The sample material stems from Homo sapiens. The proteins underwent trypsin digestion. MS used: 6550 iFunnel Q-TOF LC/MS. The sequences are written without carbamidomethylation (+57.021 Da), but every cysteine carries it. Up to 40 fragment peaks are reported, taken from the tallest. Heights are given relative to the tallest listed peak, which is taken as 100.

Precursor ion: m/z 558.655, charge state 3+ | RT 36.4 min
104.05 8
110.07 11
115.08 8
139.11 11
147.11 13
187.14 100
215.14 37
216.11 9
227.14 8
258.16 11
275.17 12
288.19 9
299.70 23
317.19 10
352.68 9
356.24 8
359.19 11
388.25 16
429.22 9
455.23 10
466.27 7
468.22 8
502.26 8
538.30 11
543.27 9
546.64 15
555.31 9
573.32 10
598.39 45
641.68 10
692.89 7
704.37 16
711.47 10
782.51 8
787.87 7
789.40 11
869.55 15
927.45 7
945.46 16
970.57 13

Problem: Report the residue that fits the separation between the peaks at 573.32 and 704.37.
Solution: The interval measures 131.05 and matches methionine (M), residue mass 131.04.

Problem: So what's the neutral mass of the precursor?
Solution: That works out to 1672.943 Da: (m/z − 1.00728) × 3.

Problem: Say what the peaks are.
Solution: 147.11 -> y(1) +K, 275.17 -> y(2) +Q, 388.25 -> y(3) +I, 598.39 -> y(5) +PI, 299.70 -> y(5)++, 711.47 -> y(6) +L, 356.24 -> y(6)++, 782.51 -> y(7) +A, 869.55 -> y(8) +S, 215.14 -> b(2) +TI, 573.32 -> b(6), 704.37 -> b(7) +M, 555.31 -> b(6)-H2O, 945.46 -> b(10)-H2O, 187.14 -> a(2), 288.19 -> a(3), 104.05 -> imm(M)

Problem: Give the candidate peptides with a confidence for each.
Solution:
#1 TITSVAMTSALPIIQK	0.99